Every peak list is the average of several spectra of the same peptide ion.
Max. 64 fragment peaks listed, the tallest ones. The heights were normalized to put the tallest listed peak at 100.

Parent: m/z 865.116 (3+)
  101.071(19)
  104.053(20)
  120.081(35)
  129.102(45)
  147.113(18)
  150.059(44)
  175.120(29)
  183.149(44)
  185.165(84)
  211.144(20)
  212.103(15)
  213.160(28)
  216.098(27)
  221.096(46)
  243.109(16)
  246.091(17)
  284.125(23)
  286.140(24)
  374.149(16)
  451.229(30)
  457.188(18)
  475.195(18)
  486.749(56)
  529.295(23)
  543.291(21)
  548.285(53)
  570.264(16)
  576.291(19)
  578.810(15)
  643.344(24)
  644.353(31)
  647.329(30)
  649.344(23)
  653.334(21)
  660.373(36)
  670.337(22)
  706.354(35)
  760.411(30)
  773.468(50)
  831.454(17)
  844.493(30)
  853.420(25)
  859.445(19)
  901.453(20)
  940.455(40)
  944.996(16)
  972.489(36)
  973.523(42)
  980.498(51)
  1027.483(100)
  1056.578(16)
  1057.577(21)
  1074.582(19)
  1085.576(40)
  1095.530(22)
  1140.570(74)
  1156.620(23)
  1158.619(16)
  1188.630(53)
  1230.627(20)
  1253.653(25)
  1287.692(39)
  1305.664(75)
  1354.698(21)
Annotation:
  150.059 y(1) +M
  221.096 y(2) +A
  670.337 y(6)
  980.498 y(9) +PNV
  1095.530 y(10) +D
  1305.664 y(12) +PL
  653.334 y(12)^2+
  660.373 b(6)
  773.468 b(7) +I
  844.493 b(8) +A
  973.523 b(9) +E
  1074.582 b(10) +T
  543.291 b(5)-18
  643.344 b(6)-17
  1056.578 b(10)-18
  859.445 precursor-17^3+
  286.140 internal GVE
  576.291 internal PNVHQ
  647.329 internal PNVHQA
  101.071 imm. Q
  104.053 imm. M
  120.081 imm. F
  1057.577 b(10)-18 isotope
Matches:
1) KFGVEVIAETN[Deamidated]VPLDPNVHQAIAM	85%
2) KFGVEVIAETNVPLDPN[Deamidated]VHQAIAM	5%
The site of the modification is ambiguous.
Monoisotopic mass: 2592.3258 Da
Backbone bonds with an ion: 11 of 23
Protein: Protein GrpE (grpE, P09372)
Residues: 136-159
Organism: Escherichia coli

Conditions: Organism(s): Escherichia coli. The data were collected using HCD fragmentation.